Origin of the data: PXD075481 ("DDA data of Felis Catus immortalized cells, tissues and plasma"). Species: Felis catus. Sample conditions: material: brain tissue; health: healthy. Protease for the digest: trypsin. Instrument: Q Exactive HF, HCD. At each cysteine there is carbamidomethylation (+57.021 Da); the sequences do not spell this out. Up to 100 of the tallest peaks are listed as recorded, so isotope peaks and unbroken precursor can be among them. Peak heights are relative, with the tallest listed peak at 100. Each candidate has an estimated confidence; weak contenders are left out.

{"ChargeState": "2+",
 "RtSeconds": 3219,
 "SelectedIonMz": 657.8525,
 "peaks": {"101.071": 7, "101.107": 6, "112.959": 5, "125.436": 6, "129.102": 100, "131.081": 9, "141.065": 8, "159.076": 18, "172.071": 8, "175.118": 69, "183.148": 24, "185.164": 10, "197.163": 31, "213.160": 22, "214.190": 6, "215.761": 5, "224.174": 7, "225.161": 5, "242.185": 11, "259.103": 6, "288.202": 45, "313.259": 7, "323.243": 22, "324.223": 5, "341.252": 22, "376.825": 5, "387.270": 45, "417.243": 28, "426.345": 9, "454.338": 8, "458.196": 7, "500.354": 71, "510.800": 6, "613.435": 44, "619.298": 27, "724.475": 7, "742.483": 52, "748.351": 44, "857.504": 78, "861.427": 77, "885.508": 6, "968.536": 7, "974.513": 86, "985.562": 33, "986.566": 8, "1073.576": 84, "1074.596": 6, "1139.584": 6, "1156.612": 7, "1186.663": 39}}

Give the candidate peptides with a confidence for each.
ASGNQDEILVIR
Certainty: 99%

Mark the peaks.
* 857.504 = y7
* 500.354 = y4
* 175.118 = y1
* 742.483 = y6
* 288.202 = y2
* 387.270 = y3
* 613.435 = y5
* 985.562 = y8
* 213.160 = internal LV
* 159.076 = b2
* 185.164 = internal LV-CO
* 131.081 = a2
* 986.566 = y8 M+1
* 141.065 = b2-H2O
* 172.071 = internal GN
* 1156.612 = y10
* 724.475 = y6-H2O
* 968.536 = y8-NH3
* 101.071 = imm Q
* 458.196 = b5
* 259.103 = internal SGN